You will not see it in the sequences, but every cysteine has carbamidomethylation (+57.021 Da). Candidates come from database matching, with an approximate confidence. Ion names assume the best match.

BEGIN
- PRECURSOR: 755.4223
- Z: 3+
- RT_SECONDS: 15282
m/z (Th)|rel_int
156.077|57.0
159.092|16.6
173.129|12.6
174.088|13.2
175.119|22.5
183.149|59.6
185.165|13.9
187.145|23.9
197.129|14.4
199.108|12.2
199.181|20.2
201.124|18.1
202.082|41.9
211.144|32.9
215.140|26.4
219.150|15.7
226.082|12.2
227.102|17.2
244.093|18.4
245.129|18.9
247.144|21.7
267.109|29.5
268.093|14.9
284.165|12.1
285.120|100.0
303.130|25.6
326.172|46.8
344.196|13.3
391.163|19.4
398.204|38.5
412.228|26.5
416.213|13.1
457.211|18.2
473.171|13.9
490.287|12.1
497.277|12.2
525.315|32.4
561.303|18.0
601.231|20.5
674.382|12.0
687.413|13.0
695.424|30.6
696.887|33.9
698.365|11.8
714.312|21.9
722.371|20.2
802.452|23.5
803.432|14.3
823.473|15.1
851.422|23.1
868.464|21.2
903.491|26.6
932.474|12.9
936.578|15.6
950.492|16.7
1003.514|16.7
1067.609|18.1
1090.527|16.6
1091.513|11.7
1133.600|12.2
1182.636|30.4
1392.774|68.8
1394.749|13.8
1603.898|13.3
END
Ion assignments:
156.077 y1
412.228 y4
525.315 y5
695.424 y7
823.473 y8
936.578 y9
1067.609 y10
1182.636 y11
1392.774 y13
696.887 y13^2
202.082 b2
303.130 b3
416.213 b4
285.120 b3-H2O
398.204 b4-H2O
497.277 b5-H2O
174.088 a2
326.172 internal PID
344.196 internal VFP
457.211 internal PIDM
Candidates:
#1 NSTIVFPLPIDMLQGIIGAKH (0.99)
Precursor mass error: +2.3 ppm | Explained intensity: 44% | Protein match: Stomatin (STOM, P27105) | Location: 264-284 | Taxon: Homo sapiens | Observed mass: 2263.245 Da

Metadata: The material is from Homo sapiens. Recorded for this sample: material: colon mucosa biopsy (sigmoid); clinical group: ulcerative colitis (non-inflamed tissue); method: nanoLC C18, Q Exactive Plus, positive DDA, label-free. Method used for fragmentation: HCD.